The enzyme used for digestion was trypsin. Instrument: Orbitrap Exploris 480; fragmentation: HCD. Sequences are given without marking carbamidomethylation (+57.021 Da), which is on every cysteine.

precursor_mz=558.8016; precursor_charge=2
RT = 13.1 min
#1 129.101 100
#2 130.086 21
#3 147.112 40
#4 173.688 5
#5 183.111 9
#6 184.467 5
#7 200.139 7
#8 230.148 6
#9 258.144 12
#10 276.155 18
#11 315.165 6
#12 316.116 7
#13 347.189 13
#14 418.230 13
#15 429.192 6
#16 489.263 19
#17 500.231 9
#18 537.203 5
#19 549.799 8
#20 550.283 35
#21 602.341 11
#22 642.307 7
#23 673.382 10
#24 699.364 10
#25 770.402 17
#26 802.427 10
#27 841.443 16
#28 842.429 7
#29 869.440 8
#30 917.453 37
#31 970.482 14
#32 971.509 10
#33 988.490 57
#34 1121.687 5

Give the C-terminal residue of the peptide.
The residue is lysine (K).

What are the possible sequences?
KADEALAAAQ(+0.98)K, 90%

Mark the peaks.
y_1 147.112, y_2 276.155, y_3 347.189, y_4 418.230, y_5 489.263, y_6 602.341, y_7 673.382, y_8 802.427, y_9 917.453, y_10 988.490, b_2 200.139, b_3 315.165, b_7 699.364, b_8 770.402, b_9 841.443, b_10 970.482, y_1-H2O 129.101, y_1-NH3 130.086, y_2-H2O 258.144, b_2-NH3 183.111, prec-H2O(2+) 549.799, prec-NH3(2+) 550.283

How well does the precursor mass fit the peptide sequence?
+5.7 ppm, based on a calculated m/z of 558.7984.